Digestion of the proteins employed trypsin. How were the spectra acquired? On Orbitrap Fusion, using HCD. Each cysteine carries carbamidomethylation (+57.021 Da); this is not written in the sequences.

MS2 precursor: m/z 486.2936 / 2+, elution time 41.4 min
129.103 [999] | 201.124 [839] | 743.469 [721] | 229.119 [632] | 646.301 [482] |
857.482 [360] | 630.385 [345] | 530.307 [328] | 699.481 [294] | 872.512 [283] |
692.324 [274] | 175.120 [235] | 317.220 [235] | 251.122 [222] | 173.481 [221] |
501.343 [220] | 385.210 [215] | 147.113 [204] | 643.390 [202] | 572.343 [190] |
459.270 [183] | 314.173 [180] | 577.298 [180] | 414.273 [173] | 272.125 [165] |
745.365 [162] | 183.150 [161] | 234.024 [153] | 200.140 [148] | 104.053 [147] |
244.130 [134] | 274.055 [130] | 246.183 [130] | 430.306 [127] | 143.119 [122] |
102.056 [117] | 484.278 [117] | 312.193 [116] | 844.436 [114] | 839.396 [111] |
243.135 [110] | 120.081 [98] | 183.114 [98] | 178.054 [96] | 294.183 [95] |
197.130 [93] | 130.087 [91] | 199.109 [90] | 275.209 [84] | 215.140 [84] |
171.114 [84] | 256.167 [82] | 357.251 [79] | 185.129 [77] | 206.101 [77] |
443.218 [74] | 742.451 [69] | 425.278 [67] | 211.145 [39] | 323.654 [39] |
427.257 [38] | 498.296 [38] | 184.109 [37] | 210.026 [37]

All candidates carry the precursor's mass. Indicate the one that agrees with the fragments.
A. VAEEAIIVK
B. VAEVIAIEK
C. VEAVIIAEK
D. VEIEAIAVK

(D)
For the b and y ions, the match counts are 4 for A, 3 for B, 4 for C and 9 for D.

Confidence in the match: 99%
What each peak is: 129.103 y1-18, 201.124 a2, 743.469 y7, 229.119 b2, 630.385 y6, 872.512 y8, 317.220 y3, 501.343 y5, 385.210 internal EAIA, 147.113 y1, 314.173 internal IEA, 246.183 y2, 430.306 y4, 102.056 immonium E, 130.087 y1-17, 256.167 internal AIA, 443.218 internal EIEA, 427.257 internal IEAI
Likely co-fragmented peptide: INGISAGPIK, charge 2, m/z 485.29; its peaks: 357.251 y3, 414.273 y4, 572.343 y6, 742.451 y8